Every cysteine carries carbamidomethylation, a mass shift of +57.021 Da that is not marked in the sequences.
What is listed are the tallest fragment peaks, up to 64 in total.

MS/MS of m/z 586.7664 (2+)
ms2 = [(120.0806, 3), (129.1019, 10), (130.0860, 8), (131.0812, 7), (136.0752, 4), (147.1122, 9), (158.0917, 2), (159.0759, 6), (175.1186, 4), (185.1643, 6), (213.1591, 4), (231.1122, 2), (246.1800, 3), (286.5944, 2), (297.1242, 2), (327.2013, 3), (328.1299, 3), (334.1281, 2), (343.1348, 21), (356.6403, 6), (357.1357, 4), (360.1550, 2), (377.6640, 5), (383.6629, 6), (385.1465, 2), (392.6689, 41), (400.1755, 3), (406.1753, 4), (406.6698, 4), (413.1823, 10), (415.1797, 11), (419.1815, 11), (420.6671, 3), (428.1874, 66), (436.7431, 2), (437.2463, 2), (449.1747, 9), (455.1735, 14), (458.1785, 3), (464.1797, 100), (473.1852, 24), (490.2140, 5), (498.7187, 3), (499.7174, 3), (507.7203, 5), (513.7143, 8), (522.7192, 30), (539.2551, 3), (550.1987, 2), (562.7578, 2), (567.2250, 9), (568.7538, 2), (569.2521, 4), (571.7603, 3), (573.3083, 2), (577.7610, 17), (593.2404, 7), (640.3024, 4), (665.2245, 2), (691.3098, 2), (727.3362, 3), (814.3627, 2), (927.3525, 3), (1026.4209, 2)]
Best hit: unknown
Measured neutral mass: 1171.518 Da

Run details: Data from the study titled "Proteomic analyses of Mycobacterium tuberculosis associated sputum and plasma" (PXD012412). The study's record names Mycobacterium tuberculosis and Homo sapiens. Cleaved with trypsin. Note that the data were acquired on Q Exactive with HCD fragmentation.